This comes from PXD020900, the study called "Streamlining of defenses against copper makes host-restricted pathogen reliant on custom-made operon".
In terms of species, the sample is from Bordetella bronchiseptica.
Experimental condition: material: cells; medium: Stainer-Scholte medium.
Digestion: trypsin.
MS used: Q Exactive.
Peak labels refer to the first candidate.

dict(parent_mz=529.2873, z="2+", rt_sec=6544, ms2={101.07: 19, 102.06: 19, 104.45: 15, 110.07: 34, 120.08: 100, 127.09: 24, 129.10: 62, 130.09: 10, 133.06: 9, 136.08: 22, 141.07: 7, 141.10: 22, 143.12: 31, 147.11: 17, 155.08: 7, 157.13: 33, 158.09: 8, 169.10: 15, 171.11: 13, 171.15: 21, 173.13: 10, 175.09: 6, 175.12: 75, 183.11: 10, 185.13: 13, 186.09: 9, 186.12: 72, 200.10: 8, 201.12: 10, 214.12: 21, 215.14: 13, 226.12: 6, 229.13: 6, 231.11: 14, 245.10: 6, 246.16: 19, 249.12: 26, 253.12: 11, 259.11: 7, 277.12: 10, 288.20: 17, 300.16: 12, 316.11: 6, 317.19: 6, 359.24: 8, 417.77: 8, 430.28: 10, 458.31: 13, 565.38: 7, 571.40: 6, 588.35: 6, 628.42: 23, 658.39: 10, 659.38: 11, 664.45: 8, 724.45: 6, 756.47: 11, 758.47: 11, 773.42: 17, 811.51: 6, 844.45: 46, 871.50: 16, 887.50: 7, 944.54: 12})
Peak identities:
y1	175.12
y2	246.16
y4	430.28
y6	658.39
y7	773.42
y8	844.45
b2	214.12
y1-NH3	158.09
y2-NH3	229.13
a2	186.12
internal ADE	316.11
E immonium	102.06
Plausible peptides:
  NVADEVIAAR 99%
Mass error: +3.5 ppm
Cleavages seen: 6 of 9
Protein: Elongation factor G 1 (fusA1, Q7WRC7)
Position in protein: 689-698
Protein's organism: Bordetella bronchiseptica
Neutral mass: 1056.560 Da
Residues whose order the peaks leave open: N1-V2, E5-V6, I7-A8